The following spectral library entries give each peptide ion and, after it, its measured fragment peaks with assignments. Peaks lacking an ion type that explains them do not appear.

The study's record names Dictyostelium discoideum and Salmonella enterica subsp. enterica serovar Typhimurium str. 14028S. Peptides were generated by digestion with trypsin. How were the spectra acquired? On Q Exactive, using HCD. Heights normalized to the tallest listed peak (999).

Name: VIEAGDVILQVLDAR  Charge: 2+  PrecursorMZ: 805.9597
175.118 164 y1
185.164 999 a2
213.159 617 b2
243.133 131 internal-IE
246.156 603 y2
342.201 173 b3
361.182 131 y3
585.284 162 b6
684.351 87 b7
701.392 390 y6
814.469 677 y7
927.559 606 y8
1026.620 169 y9
1269.697 164 y12
Estimated confidence: confident, 99%

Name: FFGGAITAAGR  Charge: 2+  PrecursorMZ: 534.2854
120.081 999 imm F
158.092 16 y1-NH3
175.119 50 y1
177.102 14 internal-FG-CO
186.087 16 internal-GGA
205.097 17 internal-FG
232.140 12 y2
262.117 36 internal-FGG
267.148 535 a2
295.143 80 b2
303.176 27 y3
333.155 49 internal-FGGA
352.164 26 b3
374.213 51 y4
452.227 24 a5
475.261 210 y5
480.223 17 b5
588.344 151 y6
659.382 54 y7
716.403 118 y8
773.423 863 y9
920.491 100 y10
Estimated confidence: confident, 99%

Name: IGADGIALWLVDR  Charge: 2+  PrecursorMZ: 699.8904
143.117 154 a2
171.112 473 b2
175.118 427 y1
187.070 54 internal-AD
242.148 149 b3
244.091 65 internal-GAD
286.137 39 internal-DGI
290.144 67 y2
301.114 60 internal-GADG
339.167 46 b4-H2O
357.174 186 b4
371.207 43 y3-H2O
386.201 188 a5
389.213 118 y3
396.186 56 b5-H2O
414.195 160 b5
502.296 242 y4
688.373 419 y5
801.458 395 y6
872.494 999 y7
985.568 144 y8
1042.597 355 y9
1157.626 270 y10
1228.651 55 y11
1285.676 216 y12
Estimated confidence: confident, 99%